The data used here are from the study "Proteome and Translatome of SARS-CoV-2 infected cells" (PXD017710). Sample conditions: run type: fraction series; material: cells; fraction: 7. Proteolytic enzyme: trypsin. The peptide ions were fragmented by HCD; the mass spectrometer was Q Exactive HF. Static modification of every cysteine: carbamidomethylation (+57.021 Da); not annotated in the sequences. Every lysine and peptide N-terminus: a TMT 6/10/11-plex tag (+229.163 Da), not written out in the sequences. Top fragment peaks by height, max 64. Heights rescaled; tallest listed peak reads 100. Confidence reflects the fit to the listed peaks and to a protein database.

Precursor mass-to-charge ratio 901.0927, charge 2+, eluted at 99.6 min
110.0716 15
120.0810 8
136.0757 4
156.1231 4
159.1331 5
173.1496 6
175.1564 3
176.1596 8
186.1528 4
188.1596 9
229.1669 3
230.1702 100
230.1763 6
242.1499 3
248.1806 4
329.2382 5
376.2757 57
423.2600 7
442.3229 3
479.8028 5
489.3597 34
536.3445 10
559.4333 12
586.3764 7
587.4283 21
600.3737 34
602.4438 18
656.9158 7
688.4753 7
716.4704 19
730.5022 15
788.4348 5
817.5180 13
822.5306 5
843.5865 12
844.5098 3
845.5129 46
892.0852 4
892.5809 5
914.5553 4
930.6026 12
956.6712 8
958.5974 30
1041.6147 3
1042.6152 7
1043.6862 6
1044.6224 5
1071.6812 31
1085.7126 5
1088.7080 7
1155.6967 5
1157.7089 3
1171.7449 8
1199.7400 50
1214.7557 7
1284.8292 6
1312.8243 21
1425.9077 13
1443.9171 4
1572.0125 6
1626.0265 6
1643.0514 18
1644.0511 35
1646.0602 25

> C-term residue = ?
K, that is, lysine.

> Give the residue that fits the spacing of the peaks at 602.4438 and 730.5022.
Subtraction gives 128.0584, which matches the residue mass of glutamine (Q) (128.0586).

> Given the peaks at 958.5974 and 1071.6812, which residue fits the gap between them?
The observed gap, 113.0838, agrees with the residue mass of leucine or isoleucine (L/I), 113.0841.

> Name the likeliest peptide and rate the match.
  KEEILQILK: 99%

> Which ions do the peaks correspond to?
y1 at 376.2757; y2 at 489.3597; y3 at 602.4438; y4 at 730.5022; y5 at 843.5865; y6 at 956.6712; y7 at 1085.7126; y8 at 1214.7557; b1 at 587.4283; b2 at 716.4704; b3 at 845.5129; b4 at 958.5974; b4^2 at 479.8028; b5 at 1071.6812; b5^2 at 536.3445; b6 at 1199.7400; b6^2 at 600.3737; b7 at 1312.8243; b7^2 at 656.9158; b8 at 1425.9077; a1 at 559.4333; a2 at 688.4753; a3 at 817.5180; a4 at 930.6026; a5 at 1043.6862; a6 at 1171.7449; a7 at 1284.8292; parent-H2O^2 at 892.0852; parent-NH3^2 at 892.5809; int LQ at 242.1499; tag ion at 230.1702

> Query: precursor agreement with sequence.
The m/z should be 901.0919 in theory, so the error is +0.9 ppm.